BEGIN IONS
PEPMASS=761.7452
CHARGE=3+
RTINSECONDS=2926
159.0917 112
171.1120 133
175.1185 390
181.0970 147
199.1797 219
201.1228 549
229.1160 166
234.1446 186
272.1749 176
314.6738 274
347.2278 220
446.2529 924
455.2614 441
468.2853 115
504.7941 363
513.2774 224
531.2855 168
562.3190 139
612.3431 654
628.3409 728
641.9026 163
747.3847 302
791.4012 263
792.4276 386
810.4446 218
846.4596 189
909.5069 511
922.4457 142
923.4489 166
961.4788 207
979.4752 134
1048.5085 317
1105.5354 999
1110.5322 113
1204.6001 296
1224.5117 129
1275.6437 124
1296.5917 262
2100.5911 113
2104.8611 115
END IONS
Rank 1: (carb)-KQNVVPTVVAVGSDVDADVLSK (toss-up); or K(carb)QNVVPTVVAVGSDVDADVLSK (long shot)
The site of the modification is ambiguous.
Fragment assignments (top candidate):
234.1446  y2
347.2278  y3
747.3847  y7
846.4596  y8
961.4788  y9
1048.5085  y10
1105.5354  y11
1204.6001  y12
1275.6437  y13
513.2774  b4
612.3431  b5
810.4446  b7
909.5069  b8
455.2614  b8^2
504.7941  b9^2
792.4276  b7-H2O
446.2529  b8-H2O^2
272.1749  a2
171.1120  internal VA
201.1228  internal TV

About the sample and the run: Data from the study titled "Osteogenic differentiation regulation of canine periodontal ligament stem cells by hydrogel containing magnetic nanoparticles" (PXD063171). This sample is of Canis lupus lupus origin. Experimental condition: material: periodontal ligament stem cells. The peptides come from proteins digested with trypsin. Data acquired on Q Exactive.